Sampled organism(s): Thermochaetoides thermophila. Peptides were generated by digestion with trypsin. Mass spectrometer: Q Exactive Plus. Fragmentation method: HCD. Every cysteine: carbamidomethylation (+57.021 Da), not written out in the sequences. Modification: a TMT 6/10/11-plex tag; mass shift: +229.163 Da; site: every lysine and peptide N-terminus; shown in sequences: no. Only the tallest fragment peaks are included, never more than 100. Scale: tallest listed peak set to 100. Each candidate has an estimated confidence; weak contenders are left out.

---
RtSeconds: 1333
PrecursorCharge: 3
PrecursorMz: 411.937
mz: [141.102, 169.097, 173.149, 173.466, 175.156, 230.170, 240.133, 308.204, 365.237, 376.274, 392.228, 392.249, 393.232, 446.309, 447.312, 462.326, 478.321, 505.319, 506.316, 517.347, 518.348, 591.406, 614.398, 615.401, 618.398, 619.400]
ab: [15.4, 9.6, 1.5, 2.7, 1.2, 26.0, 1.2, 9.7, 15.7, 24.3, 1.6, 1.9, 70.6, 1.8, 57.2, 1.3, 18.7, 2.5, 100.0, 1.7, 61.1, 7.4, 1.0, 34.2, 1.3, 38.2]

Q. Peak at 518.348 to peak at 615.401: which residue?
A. Gap: 97.053 | Match: proline (P) | Residue mass: 97.053

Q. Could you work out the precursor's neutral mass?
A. 1232.789 Da, which is the difference m/z − 1.00728 multiplied by 3.

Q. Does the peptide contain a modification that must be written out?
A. No modifications to list.

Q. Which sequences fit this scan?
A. YLIPAAK 99%

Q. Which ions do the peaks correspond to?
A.
* 376.27 = y1+ +K
* 447.31 = y2+ +A
* 518.35 = y3+ +A
* 615.40 = y4+ +P
* 308.20 = y4++
* 393.23 = b1+ +Y
* 506.32 = b2+ +L
* 619.40 = b3+ +I
* 365.24 = a1+
* 478.32 = a2+
* 591.41 = a3+
* 141.10 = internal PA-CO
* 169.10 = internal PA
* 240.13 = internal PAA
* 230.17 = intact tag

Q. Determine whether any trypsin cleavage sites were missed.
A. Zero missed sites.

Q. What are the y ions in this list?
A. y1, y2, y3 and y4.

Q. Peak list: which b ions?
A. b1, b2 and b3.